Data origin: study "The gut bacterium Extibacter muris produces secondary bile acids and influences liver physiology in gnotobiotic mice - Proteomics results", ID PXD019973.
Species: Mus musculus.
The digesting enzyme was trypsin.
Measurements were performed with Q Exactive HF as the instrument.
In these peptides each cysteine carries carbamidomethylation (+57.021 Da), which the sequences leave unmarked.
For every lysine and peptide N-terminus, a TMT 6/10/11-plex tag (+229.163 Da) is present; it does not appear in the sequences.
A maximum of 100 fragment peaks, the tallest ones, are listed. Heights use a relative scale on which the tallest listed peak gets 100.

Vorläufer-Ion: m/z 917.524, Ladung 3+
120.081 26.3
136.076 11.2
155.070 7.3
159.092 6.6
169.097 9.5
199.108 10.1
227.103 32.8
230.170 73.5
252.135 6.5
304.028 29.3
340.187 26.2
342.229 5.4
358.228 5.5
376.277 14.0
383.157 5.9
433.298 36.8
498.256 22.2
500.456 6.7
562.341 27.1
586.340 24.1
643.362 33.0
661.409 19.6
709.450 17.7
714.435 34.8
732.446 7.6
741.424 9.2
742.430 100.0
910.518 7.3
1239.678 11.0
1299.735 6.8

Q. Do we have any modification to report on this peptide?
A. None to report.

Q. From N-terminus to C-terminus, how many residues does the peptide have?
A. Residue count: 22.

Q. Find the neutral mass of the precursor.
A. Multiplying (m/z − 1.00728) by 3 gives a neutral mass of 2749.550 Da.

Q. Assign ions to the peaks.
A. y1 +K (376.277), y2 +G (433.298), y3 +E (562.341), y4 +V (661.409), y5 +A (732.446), y10 (1299.735), b1 +Q (358.228), b3 +LD (586.340), b4 +G (643.362), b5 +V (742.430), b7 +PA (910.518), b10 +TID (1239.678), y5-H2O (714.435), int. PA (169.097), int. PE-CO (199.108), int. PE (227.103), int. LPE (340.187), int. PATID (498.256), tag ion (230.170)

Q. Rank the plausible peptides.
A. {"QLDGVPATIDVLPEIVEAVEGK": 0.99}

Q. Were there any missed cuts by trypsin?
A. No, none.

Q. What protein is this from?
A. 2-Hydroxyacid oxidase 1 (Hao1, Q9WU19), residues 264 to 285.

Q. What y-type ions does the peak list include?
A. y1, y2, y3, y4, y5 and y10.

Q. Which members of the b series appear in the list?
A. b1, b3, b4, b5, b7 and b10.